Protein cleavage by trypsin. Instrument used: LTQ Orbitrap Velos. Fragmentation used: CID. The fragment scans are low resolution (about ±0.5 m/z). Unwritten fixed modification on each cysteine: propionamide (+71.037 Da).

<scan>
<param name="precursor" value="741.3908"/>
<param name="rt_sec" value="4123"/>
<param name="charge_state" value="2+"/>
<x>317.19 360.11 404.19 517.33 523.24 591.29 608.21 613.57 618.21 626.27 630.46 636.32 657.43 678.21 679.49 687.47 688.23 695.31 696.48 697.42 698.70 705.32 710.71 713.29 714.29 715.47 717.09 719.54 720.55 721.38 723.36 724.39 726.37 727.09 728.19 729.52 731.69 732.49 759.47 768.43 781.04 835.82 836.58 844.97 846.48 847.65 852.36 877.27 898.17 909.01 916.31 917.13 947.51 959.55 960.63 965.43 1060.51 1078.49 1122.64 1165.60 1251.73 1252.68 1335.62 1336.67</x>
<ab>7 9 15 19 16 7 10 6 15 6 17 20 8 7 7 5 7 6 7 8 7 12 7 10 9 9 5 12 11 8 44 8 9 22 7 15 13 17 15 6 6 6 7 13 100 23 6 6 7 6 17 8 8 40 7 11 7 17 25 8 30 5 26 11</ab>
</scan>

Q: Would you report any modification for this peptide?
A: None.

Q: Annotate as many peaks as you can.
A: 317.19 is y_3+, 360.11 is b_3+, 404.19 is y_4+, 517.33 is y_5+, 523.24 is b_4+, 608.21 is a_5+, 618.21 is b_5-H2O+, 626.27 is y_11++, 630.46 is y_6+, 636.32 is b_5+, 695.31 is a_6+, 705.32 is b_6-H2O+, 723.36 is b_6+, 724.39 is b_6+ isotope, 732.49 is precursor-H2O++, 759.47 is y_7+, 846.48 is y_8+, 847.65 is y_8+ isotope, 852.36 is b_7+, 947.51 is b_8-H2O+, 959.55 is y_9+, 960.63 is y_9+ isotope, 965.43 is b_8+, 1060.51 is b_9-H2O+, 1078.49 is b_9+, 1122.64 is y_10+, 1165.60 is b_10+, 1251.73 is y_11+, 1252.68 is y_11+ isotope, 1335.62 is b_12+, 1336.67 is b_12+ isotope

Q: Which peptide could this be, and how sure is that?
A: TEEYISELISGIK 99%